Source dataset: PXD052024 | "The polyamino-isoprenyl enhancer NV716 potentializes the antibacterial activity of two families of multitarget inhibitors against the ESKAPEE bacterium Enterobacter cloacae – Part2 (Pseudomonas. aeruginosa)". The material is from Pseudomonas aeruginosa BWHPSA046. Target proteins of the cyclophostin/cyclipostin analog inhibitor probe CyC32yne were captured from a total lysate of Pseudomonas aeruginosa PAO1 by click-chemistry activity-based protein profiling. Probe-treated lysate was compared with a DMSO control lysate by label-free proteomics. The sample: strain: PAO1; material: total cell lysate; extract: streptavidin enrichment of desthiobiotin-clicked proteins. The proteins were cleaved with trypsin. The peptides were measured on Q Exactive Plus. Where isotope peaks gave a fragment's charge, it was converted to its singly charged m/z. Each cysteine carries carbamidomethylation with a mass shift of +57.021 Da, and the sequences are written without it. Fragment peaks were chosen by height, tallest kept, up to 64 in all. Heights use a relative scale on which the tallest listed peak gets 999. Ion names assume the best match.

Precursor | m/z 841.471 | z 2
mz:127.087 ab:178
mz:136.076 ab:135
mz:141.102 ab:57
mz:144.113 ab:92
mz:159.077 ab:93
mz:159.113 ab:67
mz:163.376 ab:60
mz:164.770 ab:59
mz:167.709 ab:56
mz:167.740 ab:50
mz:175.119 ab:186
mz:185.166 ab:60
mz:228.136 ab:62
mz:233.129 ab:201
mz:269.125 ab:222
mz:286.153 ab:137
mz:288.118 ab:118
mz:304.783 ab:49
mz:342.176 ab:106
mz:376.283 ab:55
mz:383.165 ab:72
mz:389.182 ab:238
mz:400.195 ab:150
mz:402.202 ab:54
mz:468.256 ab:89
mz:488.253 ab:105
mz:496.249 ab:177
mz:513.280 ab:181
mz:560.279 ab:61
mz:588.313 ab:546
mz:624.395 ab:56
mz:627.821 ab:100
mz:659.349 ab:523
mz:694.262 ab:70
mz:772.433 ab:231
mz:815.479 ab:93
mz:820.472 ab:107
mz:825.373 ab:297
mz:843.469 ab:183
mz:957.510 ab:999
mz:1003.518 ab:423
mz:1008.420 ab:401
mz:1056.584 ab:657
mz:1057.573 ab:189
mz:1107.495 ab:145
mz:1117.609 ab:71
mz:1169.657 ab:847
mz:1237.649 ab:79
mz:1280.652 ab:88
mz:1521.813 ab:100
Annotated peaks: 175.119 = y1+, 588.313 = y6+, 659.349 = y7+, 772.433 = y8+, 843.469 = y9+, 957.510 = y10+, 1056.584 = y11+, 1169.657 = y12+, 286.153 = b2+, 400.195 = b3+, 513.280 = b4+, 269.125 = b2-NH3+, 383.165 = b3-NH3+, 496.249 = b4-NH3+, 144.113 = a1+, 159.077 = TG internal, 228.136 = NI internal, 342.176 = NNI internal
Match: K[+43.0058]NNILVNAIAPTGGTR - probable, 90%
PTMs: carbamylation on K1; Molecular formula: C71H124N24O23; Calculated mass: 1680.9271 Da; Explained intensity: 58%; Cleavages seen: 10 of 15; Precursor neutral mass: 1680.927 Da